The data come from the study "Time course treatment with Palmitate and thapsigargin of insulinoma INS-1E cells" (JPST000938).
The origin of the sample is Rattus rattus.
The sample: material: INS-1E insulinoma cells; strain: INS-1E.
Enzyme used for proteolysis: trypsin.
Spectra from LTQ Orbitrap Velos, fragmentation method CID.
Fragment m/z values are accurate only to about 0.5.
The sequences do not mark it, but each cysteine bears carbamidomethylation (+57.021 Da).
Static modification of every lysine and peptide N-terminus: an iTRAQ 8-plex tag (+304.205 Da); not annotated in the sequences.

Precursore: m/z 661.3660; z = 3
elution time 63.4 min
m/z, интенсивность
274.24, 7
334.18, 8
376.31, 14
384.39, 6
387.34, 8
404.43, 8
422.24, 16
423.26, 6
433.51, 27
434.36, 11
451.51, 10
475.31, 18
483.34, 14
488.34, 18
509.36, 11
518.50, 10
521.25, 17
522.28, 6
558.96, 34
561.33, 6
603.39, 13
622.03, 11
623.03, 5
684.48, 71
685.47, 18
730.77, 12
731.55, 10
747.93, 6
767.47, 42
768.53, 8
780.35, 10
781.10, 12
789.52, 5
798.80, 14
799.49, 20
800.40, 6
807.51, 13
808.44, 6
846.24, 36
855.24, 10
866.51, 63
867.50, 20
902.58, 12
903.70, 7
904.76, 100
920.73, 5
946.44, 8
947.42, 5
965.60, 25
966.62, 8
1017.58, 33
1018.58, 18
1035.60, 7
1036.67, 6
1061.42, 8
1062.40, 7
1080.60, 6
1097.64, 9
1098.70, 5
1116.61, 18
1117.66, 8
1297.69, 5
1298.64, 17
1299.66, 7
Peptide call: AYDLVVDW[+31.9898]PVTLVR - 0.90
Formula: C85[13C]7H144N21[15N]O26 | Error: -3.3 ppm | Matched intensity: 69% | Backbone bonds with an ion: 10 of 13 | Precursor neutral mass: 1981.076 Da | Stretches of unproven order: Y2-L4, P9-V10
Marked peaks: 904.76 b13 2+, 684.48 y6, 866.51 b5, 767.47 b4, 846.24 b12-H2O 2+, 558.96 y9 2+, 1017.58 y8, 965.60 b6, 867.50 b5 M+1, 685.47 y6 M+1, 1116.61 y9, 488.34 y4, 1018.58 y8 M+1, 521.25 b2-H2O, 1298.64 b8, 798.80 b11 2+, 483.34 b6 2+, 376.31 b1, 902.58 y7, 509.36 y8 2+, 855.24 b12 2+, 387.34 y3, 768.53 b4 M+1, 966.62 b6 M+1, 1117.66 y9 M+1, 903.70 y7 M+1, 1299.66 b8 M+1, 274.24 y2, 522.28 b2-H2O M+1, 747.93 b10 2+, 1080.60 b7, 789.52 b11-H2O 2+